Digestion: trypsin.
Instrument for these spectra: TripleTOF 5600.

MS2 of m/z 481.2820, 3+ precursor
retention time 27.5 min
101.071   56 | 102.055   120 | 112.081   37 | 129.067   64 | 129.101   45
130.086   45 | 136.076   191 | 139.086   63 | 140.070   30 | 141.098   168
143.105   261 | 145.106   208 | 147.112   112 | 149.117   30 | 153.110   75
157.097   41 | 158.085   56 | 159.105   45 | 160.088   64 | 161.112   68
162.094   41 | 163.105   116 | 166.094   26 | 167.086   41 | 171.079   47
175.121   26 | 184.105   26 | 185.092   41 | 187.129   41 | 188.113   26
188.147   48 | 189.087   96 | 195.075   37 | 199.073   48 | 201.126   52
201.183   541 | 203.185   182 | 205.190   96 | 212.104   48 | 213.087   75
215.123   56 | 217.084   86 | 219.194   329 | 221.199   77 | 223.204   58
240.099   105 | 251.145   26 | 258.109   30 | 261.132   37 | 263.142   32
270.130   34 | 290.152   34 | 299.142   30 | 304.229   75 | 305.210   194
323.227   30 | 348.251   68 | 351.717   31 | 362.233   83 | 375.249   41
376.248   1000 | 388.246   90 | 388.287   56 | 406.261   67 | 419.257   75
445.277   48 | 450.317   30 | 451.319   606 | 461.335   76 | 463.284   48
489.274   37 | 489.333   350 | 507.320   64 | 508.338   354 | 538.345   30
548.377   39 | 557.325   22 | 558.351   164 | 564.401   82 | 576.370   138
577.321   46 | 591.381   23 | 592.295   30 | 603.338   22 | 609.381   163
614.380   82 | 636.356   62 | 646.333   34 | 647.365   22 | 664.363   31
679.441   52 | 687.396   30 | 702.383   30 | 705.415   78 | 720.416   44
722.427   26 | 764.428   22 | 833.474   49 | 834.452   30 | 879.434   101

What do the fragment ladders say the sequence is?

Charge 3+ and m/z 481.2820 put the neutral mass of the precursor at 1440.824 Da.

The y ladder begins at 19.018 (water plus a proton) and is read from the C-terminus:
y1 451.319: +432.301 = K(+304.21)
y2 508.338: +57.019 = G
y3 609.381: +101.043 = T
MH+ minus the last y ion: 832.45 = an unread stretch

b ions read from the N-terminal end; the starting point is a proton (1.007):
b1 376.248: +375.241 = A with the terminal +304.21
b2 489.333: +113.085 = L/I
b3 576.370: +87.037 = S
b4 705.415: +129.045 = E
b5 833.474: +128.059 = Q
What is left from the last b ion to MH+ less water: 590.35 = an unread stretch

Sequence matched: [+304.2054]-AISEQTGK[+304.2054] (theoretical mass 1440.840 Da). These steps cannot tell L from I.

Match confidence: 90%
Peak annotations: y1 451.319 | y2 508.338 | y3 609.381 | b1 376.248 | b2 489.333 | b3 576.370 | b4 705.415 | b5 833.474 | y3-H2O 591.381 | y4-NH3 720.416 | b3-H2O 558.351 | b4-H2O 687.396 | a1 348.251 | a2 461.335 | a3 548.377 | imm Q 101.071 | imm E 102.055 | whole tag 305.210